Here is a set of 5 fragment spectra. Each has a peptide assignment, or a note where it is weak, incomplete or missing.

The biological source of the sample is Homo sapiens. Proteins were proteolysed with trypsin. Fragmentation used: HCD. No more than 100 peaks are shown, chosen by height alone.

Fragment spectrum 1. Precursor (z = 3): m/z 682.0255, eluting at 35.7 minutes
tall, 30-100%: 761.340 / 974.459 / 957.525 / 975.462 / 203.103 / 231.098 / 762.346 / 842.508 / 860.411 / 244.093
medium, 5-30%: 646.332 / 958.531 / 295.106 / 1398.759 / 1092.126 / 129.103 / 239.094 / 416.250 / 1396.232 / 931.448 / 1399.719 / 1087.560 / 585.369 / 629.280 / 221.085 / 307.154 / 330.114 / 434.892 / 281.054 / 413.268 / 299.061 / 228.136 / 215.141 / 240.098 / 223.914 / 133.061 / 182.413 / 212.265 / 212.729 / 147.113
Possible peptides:
1. TESSKIPTLLNVDQNQEK [90%]
Calculated mass: 2043.0484 Da; Precursor neutral mass: 2043.055 Da
Assignments: 129.103 [y1-H2O]; 147.113 [y1]; 203.103 [a2]; 215.141 [TL internal]; 228.136 [LN internal]; 231.098 [b2]; 244.093 [DQ internal]; 416.250 [SSKI internal]; 629.280 [y5-NH3]; 646.332 [b6]; 761.340 [y6]; 762.346 [y6 isotope]; 860.411 [y7]; 957.525 [b9]; 958.531 [b9 isotope]; 974.459 [y8]; 975.462 [y8 isotope]; 1087.560 [y9]; 1398.759 [b13]

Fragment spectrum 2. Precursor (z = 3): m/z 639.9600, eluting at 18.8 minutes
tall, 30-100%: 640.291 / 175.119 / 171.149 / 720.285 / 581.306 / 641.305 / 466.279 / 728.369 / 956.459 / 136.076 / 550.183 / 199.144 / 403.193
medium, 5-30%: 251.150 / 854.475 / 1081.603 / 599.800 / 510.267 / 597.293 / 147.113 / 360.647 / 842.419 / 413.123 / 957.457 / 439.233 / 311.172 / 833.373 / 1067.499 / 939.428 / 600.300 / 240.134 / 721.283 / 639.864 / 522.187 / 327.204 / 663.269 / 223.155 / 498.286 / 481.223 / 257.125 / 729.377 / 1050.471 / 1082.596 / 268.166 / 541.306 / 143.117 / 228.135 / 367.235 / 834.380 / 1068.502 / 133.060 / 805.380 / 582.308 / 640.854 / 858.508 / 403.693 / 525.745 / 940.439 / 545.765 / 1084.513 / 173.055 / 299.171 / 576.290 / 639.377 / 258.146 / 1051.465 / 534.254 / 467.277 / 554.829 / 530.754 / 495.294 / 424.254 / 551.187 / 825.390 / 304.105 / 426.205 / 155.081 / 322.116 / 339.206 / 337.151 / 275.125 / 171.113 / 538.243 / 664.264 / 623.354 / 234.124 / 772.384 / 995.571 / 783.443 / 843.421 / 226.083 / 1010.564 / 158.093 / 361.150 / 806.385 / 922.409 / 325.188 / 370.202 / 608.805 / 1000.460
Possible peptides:
1. DC(cam)HHLGIQNNFDYKR isolated at M+1 [80%]
2. DC(cam)HHLGIQ(deam)NNFDYKR [10%]
Either deamidation, or the instrument picked a heavier isotope.
Precursor neutral mass: 1916.858 Da (M+1 peak)
Assignments (top candidate): 136.076 [imm Y]; 158.093 [y1-NH3]; 175.119 [y1]; 299.171 [GIQ internal]; 360.647 [b6++]; 361.150 [b6++ isotope]; 413.123 [b3]; 466.279 [y3]; 481.223 [b8++]; 522.187 [a4]; 534.254 [y8-NH3++]; 538.243 [b9++]; 550.183 [b4]; 551.187 [b4 isotope]; 581.306 [y4]; 582.308 [y4 isotope]; 663.269 [b5]; 720.285 [b6]; 721.283 [b6 isotope]; 728.369 [y5]; 729.377 [y5 isotope]; 805.380 [a7]; 806.385 [a7 isotope]; 825.390 [y6-NH3]; 833.373 [b7]; 834.380 [b7 isotope]; 842.419 [y6]; 843.421 [y6 isotope]; 939.428 [y7-NH3]; 940.439 [y7-NH3 isotope]; 956.459 [y7]; 957.457 [y7 isotope]; 1067.499 [y8-NH3]; 1068.502 [y8-NH3 isotope]; 1084.513 [y8]

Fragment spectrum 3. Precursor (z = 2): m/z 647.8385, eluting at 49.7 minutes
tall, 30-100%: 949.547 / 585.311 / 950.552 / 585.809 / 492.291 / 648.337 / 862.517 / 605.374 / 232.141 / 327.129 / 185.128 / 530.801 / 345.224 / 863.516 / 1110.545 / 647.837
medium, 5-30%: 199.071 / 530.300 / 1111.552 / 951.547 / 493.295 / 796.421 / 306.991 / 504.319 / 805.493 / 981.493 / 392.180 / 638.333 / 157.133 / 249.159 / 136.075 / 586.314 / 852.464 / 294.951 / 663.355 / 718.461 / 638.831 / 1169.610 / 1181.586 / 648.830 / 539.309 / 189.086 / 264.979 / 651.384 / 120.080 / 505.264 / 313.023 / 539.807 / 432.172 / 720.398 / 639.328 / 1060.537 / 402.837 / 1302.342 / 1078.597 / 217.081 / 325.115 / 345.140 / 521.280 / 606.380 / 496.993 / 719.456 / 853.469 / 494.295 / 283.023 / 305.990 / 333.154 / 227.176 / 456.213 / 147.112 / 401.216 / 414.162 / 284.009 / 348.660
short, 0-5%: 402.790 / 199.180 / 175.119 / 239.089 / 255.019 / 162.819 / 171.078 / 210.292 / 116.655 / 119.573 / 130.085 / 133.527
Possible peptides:
1. DTQSGSLLFIGR isolated at M+1 [90%]
Calculated mass: 1292.6725 Da; Precursor neutral mass: 1293.662 Da (M+1 peak)
Assignments: 120.080 [imm F]; 175.119 [y1]; 189.086 [a2]; 199.071 [b2-H2O]; 199.180 [LL-CO internal]; 217.081 [b2]; 227.176 [LL internal]; 232.141 [y2]; 327.129 [b3-H2O]; 345.140 [b3]; 345.224 [y3]; 414.162 [b4-H2O]; 432.172 [b4]; 492.291 [y4]; 493.295 [y4 isotope]; 494.295 [y4 2nd isotope]; 530.300 [y10-H2O++]; 530.801 [y10-H2O++ isotope]; 539.309 [y10++]; 539.807 [y10++ isotope]; 605.374 [y5]; 606.380 [y5 isotope]; 638.333 [precursor-H2O++]; 638.831 [precursor-H2O++ isotope]; 639.328 [precursor-H2O++ 2nd isotope]; 718.461 [y6]; 805.493 [y7]; 862.517 [y8]; 863.516 [y8 isotope]; 949.547 [y9]; 950.552 [y9 isotope]

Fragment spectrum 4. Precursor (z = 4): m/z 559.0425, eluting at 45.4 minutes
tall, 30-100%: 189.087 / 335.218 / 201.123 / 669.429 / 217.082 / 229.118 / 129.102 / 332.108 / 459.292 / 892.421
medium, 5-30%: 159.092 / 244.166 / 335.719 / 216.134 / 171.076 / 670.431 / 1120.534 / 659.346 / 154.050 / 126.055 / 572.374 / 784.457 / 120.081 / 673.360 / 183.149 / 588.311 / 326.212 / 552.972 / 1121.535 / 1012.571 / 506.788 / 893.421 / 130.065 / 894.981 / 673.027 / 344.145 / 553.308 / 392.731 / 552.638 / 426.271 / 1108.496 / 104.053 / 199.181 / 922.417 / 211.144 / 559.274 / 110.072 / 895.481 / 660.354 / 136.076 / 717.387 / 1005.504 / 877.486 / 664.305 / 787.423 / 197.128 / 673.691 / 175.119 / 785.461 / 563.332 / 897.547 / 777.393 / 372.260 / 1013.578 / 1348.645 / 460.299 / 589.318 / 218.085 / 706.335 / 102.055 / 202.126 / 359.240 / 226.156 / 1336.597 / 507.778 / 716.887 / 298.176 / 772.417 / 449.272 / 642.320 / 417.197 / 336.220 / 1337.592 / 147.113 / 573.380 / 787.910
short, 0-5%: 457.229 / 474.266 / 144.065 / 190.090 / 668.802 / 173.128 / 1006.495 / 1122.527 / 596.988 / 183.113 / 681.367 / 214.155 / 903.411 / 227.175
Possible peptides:
1. SEDISKFDWLDLDPLSKPK [99%]
Calculated mass: 2232.1314 Da; Precursor neutral mass: 2232.141 Da
Assignments: 102.055 [imm E]; 120.081 [imm F]; 129.102 [y1-H2O]; 147.113 [y1]; 159.092 [imm W]; 173.128 [IS-CO internal]; 183.113 [IS-H2O internal]; 183.149 [PL-CO internal]; 189.087 [a2]; 190.090 [a2 isotope]; 201.123 [IS internal]; 202.126 [IS internal isotope]; 211.144 [PL internal]; 216.134 [SK internal]; 217.082 [b2]; 218.085 [b2 isotope]; 226.156 [y2-H2O]; 229.118 [DI internal]; 244.166 [y2]; 298.176 [PLS internal]; 326.212 [y6-H2O++]; 332.108 [b3]; 335.218 [y6++]; 335.719 [y6++ isotope]; 336.220 [y6++ 2nd isotope]; 344.145 [DLD internal]; 372.260 [y3]; 392.731 [y7++]; 426.271 [PLSK internal]; 449.272 [y8++]; 457.229 [LDLD internal]; 459.292 [y4]; 460.299 [y4 isotope]; 506.788 [y9++]; 563.332 [y10++]; 572.374 [y5]; 573.380 [y5 isotope]; 596.988 [y15+++]; 668.802 [b11++]; 669.429 [y6]; 670.431 [y6 isotope]; 673.027 [y17+++]; 673.360 [y17+++ isotope]; 673.691 [y17+++ 2nd isotope]; 784.457 [y7]; 785.461 [y7 isotope]; 787.423 [y13++]; 894.981 [y15++]; 895.481 [y15++ isotope]; 897.547 [y8]; 922.417 [b8]; 1012.571 [y9]; 1013.578 [y9 isotope]; 1108.496 [b9]; 1336.597 [b11]; 1337.592 [b11 isotope]

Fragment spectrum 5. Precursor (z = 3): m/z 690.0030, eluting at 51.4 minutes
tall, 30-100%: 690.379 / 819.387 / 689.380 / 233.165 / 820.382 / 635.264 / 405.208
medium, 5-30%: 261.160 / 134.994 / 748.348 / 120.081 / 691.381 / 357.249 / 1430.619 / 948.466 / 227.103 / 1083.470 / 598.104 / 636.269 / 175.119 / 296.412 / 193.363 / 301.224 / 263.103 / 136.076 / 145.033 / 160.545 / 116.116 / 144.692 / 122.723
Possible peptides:
1. IFYPEIEEVQALDDTER isolated at M+1 [90%]
Calculated mass: 2065.9844 Da; Precursor neutral mass: 2066.987 Da (M+1 peak)
Assignments: 120.081 [imm F]; 136.076 [imm Y]; 175.119 [y1]; 227.103 [PE internal]; 233.165 [a2]; 261.160 [b2]; 405.208 [y3]; 635.264 [y5]; 636.269 [y5 isotope]; 748.348 [y6]; 819.387 [y7]